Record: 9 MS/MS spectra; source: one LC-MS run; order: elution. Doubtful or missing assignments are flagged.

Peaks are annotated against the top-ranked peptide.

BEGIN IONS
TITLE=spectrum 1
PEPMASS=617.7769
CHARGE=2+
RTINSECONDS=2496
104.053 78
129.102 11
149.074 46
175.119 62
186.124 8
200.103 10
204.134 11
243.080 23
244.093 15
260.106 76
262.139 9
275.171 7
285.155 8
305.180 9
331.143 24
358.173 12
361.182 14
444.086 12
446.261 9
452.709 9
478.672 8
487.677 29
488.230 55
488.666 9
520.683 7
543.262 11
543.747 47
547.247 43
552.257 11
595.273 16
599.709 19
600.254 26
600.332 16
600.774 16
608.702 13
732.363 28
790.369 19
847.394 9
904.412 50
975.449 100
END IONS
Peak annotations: {"175.119": "y1", "361.182": "y3", "547.247": "y5", "732.363": "y6", "847.394": "y7", "904.412": "y8", "452.709": "y8²⁺", "975.449": "y9", "488.230": "y9²⁺", "552.257": "y10²⁺", "260.106": "b2", "331.143": "b3", "358.173": "y6-NH3²⁺", "543.747": "y10-NH3²⁺", "243.080": "b2-NH3", "200.103": "internal QA", "244.093": "internal AGD", "104.053": "immonium M"}
Suggested sequence: MQAGDK(+57.02)GEADR
Certainty: 75%

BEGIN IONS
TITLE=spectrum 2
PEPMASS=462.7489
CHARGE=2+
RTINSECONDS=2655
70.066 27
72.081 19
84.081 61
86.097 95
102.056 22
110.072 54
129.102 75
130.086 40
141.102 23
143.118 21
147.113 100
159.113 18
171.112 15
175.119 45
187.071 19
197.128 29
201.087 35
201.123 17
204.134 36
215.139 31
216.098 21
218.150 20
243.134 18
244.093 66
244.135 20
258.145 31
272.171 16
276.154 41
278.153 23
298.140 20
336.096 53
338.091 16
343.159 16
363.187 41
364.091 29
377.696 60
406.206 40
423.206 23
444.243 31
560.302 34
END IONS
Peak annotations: {"147.113": "y1", "218.150": "y2", "560.302": "y5", "377.696": "y6²⁺", "406.206": "y7²⁺", "171.112": "b2", "129.102": "y1-H2O", "130.086": "y1-NH3", "201.123": "y2-NH3", "143.118": "a2", "343.159": "internal NDL", "84.081": "immonium K-NH3", "86.097": "immonium L/I", "110.072": "immonium H"}
Suggested sequence: LGH(+57.02)NDLAK
Certainty: 55%

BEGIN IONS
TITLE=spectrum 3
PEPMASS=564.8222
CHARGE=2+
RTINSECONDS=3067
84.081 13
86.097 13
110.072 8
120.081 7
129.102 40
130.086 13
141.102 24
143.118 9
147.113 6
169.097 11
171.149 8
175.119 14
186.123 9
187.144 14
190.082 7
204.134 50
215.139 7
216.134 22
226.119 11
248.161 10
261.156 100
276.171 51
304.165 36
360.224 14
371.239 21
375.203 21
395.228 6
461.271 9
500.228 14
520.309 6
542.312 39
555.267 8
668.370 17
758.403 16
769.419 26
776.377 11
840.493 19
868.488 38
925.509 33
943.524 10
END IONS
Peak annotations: -
Suggested sequence: unassigned

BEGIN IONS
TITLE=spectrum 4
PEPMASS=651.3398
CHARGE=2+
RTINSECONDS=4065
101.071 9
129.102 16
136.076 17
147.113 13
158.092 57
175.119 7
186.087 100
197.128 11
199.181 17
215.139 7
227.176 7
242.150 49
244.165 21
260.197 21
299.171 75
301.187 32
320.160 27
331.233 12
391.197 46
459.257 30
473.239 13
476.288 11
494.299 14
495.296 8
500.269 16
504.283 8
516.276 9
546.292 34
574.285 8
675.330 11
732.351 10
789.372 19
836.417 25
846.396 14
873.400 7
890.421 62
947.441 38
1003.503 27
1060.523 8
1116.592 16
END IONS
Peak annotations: {"175.119": "y1", "789.372": "y7", "890.421": "y8", "1003.503": "y9", "1060.523": "y10", "242.150": "b2", "299.171": "b3", "158.092": "y1-NH3", "873.400": "y8-NH3", "495.296": "b5-H2O", "101.071": "a1"}
Suggested sequence: (+57.02)-ALGLTDGEIAER
Certainty: 35%

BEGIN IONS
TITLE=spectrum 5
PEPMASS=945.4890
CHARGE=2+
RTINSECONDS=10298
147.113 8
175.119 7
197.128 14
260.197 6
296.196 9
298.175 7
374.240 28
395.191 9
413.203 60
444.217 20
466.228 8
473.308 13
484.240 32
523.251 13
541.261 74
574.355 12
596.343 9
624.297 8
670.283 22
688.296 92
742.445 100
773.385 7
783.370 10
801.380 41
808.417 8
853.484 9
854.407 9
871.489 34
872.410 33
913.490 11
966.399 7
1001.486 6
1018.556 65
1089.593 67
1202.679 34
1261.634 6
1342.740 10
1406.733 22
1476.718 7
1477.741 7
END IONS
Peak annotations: {"147.113": "y1", "260.197": "y2", "374.240": "y3", "473.308": "y4", "574.355": "y5", "742.445": "y7", "871.489": "y8", "1018.556": "y9", "1089.593": "y10", "1202.679": "y11", "1406.733": "y13", "197.128": "b2", "298.175": "b3", "413.203": "b4", "484.240": "b5", "541.261": "b6", "688.296": "b7", "801.380": "b8", "872.410": "b9", "853.484": "y8-H2O", "1342.740": "y13-CH4SO", "395.191": "b4-H2O", "466.228": "b5-H2O", "523.251": "b6-H2O", "624.297": "b7-CH4SO", "670.283": "b7-H2O", "783.370": "b8-H2O", "808.417": "b9-CH4SO", "854.407": "b9-H2O", "773.385": "a8", "913.490": "p-CH4SO²⁺", "596.343": "internal PATVNI"}
Suggested sequence: (+26.02)-LGTDAGM(+15.99)LAFEPATVNIK
Certainty: 85%

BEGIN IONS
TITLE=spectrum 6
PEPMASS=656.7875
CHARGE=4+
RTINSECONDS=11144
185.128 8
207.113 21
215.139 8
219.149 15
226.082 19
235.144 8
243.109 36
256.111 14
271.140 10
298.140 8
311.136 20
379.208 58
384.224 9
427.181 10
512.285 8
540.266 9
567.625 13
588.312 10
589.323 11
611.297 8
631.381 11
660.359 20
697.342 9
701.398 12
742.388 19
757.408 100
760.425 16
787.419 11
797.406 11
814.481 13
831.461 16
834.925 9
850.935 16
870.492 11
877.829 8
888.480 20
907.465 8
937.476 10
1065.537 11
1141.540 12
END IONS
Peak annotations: {"589.323": "y5", "660.359": "y6", "757.408": "y7", "379.208": "y7²⁺", "870.492": "y8", "243.109": "b2", "877.829": "b15²⁺", "226.082": "b2-NH3", "185.128": "internal LA", "298.140": "internal PAE", "427.181": "internal PAEE", "540.266": "internal PAEEL"}
Suggested sequence: NQIDPGDGEDRDLFELPAEELAK plus an iron(III) ion in place of three protons (+52.911 Da), site not determined
Certainty: 40%

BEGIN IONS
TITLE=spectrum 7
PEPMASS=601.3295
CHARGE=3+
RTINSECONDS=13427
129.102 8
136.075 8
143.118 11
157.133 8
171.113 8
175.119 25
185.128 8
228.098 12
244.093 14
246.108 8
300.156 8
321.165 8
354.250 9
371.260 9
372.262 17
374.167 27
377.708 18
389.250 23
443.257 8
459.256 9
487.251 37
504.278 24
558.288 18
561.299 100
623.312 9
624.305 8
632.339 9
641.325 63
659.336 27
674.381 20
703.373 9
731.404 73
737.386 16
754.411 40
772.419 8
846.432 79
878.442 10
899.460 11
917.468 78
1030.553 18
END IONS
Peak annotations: {"175.119": "y1", "389.250": "y3", "504.278": "y4", "561.299": "y5", "674.381": "y6", "731.404": "y7", "846.432": "y8", "917.468": "y9", "1030.553": "y10", "246.108": "b2", "374.167": "b4", "487.251": "b5", "558.288": "b6", "659.336": "b7", "772.419": "b8", "899.460": "y9-H2O", "228.098": "b2-H2O", "641.325": "b7-H2O", "754.411": "b8-H2O", "459.256": "a5", "143.118": "internal GI-CO", "157.133": "internal IA-CO", "171.113": "internal GI", "185.128": "internal IA", "244.093": "internal ADG", "300.156": "internal LAD"}
Suggested sequence: (+57.02)-STAGIATLLADGLGDTIR
Certainty: 75%

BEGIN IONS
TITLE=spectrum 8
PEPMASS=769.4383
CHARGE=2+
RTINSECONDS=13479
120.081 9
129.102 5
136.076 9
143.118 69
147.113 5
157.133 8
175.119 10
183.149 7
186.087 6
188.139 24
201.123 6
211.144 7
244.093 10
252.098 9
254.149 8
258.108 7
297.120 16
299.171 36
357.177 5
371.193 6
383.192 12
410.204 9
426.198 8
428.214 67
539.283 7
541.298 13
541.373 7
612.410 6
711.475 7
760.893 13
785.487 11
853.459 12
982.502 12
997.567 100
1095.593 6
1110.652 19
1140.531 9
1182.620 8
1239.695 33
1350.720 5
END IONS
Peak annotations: {"175.119": "y1", "785.487": "y7", "997.567": "y9", "1110.652": "y10", "1239.695": "y11", "299.171": "b2", "428.214": "b3", "541.298": "b4", "1350.720": "y12-NH3", "410.204": "b3-H2O", "143.118": "a1", "183.149": "internal LP-CO", "211.144": "internal LP", "258.108": "internal QE", "371.193": "internal QEL"}
Suggested sequence: (+57.02)-LQELPDALAELLR
Certainty: 40%

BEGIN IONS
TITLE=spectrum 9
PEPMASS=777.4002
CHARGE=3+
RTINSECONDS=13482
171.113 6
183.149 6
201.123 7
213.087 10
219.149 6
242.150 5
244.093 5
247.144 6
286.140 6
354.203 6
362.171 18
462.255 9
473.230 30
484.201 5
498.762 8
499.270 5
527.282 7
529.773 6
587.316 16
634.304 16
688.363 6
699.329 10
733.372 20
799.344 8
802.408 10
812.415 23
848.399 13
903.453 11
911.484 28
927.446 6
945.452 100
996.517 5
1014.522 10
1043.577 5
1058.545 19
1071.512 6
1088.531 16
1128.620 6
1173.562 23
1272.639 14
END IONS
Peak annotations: {"462.255": "y4", "634.304": "y6", "733.372": "y7", "848.399": "y8", "945.452": "y9", "473.230": "y9²⁺", "529.773": "y10²⁺", "1173.562": "y11", "171.113": "b2", "286.140": "b3", "527.282": "b5", "699.329": "b7", "812.415": "b8", "911.484": "b9", "1058.545": "b10", "1272.639": "b12", "927.446": "y9-H2O", "201.123": "internal SL", "213.087": "internal PD", "219.149": "internal VF-CO", "242.150": "internal QL", "244.093": "internal DQ", "247.144": "internal VF", "362.171": "internal FVD", "484.201": "internal PDVGD"}
Suggested sequence: AVDQLGDIVFVDLPDVGDSLDK
Certainty: 99%

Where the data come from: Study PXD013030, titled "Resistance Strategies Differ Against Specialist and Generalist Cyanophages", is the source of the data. Sample conditions: organism: Synechococcus; treatment: cyanophage infection. Digestion: trypsin. The measurements used Q Exactive as the mass spectrometer and HCD for fragmentation.